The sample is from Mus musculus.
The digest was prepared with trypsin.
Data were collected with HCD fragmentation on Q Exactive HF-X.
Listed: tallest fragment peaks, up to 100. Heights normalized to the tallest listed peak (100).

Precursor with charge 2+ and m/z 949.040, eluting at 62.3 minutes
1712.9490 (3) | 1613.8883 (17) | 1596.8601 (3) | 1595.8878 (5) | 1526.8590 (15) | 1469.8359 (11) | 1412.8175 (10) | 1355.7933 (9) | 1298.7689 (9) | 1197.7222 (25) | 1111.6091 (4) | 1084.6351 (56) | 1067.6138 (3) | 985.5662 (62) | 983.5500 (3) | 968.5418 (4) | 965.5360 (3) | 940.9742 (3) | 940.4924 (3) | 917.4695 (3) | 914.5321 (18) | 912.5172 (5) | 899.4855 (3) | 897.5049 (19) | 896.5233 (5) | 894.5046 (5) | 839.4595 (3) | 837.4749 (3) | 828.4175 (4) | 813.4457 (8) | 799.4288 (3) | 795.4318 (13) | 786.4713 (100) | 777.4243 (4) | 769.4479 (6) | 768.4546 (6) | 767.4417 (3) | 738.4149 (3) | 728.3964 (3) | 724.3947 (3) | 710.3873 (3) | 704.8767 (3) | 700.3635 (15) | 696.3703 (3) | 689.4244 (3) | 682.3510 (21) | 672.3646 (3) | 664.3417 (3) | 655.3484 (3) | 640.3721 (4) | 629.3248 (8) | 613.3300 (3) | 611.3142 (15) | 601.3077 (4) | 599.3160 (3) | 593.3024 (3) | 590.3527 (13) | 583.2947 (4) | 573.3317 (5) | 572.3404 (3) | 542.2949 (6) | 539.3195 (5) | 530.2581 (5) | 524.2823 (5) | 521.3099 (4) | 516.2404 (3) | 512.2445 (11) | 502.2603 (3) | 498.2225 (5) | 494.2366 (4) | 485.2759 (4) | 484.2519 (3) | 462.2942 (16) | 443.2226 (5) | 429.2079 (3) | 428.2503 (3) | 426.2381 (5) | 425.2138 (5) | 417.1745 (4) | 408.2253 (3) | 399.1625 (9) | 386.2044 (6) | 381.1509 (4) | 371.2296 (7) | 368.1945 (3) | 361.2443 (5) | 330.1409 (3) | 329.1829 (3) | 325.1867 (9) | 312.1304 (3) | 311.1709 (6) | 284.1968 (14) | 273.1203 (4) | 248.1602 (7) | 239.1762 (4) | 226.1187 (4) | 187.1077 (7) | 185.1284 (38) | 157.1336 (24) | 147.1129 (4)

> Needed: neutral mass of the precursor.
Taking the proton mass 1.00728 off the m/z and then multiplying by 2 gives 1896.065 Da.

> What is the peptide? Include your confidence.
- AIVSGGGGTIVAQPVQTLTK - 99%

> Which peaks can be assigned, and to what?
786.4713 is y7; 985.5662 is y9; 1084.6351 is y10; 185.1284 is b2; 1197.7222 is y11; 157.1336 is a2; 682.3510 is b9-H2O; 897.5049 is y8-NH3; 914.5321 is y8; 1613.8883 is y17; 462.2942 is y4; 1526.8590 is y16; 700.3635 is b9; 284.1968 is b3; 590.3527 is y5; 795.4318 is b10-H2O; 1469.8359 is y15; 1412.8175 is y14; 1298.7689 is y12; 1355.7933 is y13; 325.1867 is internal QPV; 813.4457 is b10; 248.1602 is y2; 371.2296 is b4; 187.1077 is internal VS; 311.1709 is internal VQT-H2O; 769.4479 is y7-NH3; 542.2949 is b7; 768.4546 is y7-H2O; 361.2443 is y3; 896.5233 is y8-H2O; 539.3195 is internal PVQTL; 894.5046 is b11-H2O; 524.2823 is b7-H2O; 912.5172 is b11; 426.2381 is internal PVQT; 573.3317 is y5-NH3; 1595.8878 is y17-H2O; 640.3721 is internal PVQTLT; 485.2759 is b6; 147.1129 is y1; 226.1187 is internal QP; 1111.6091 is b13; 273.1203 is internal GGGT; 968.5418 is y9-NH3; 329.1829 is internal VQT; 599.3160 is b8; 1596.8601 is y17-NH3; 1712.9490 is y18; 572.3404 is y5-H2O; 983.5500 is b12; 1067.6138 is y10-NH3; 672.3646 is a9; 965.5360 is b12-H2O; 689.4244 is y6; 428.2503 is b5

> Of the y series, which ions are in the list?
y1, y2, y3, y4, y5, y6, y7, y8, y9, y10, y11, y12, y13, y14, y15, y16, y17 and y18.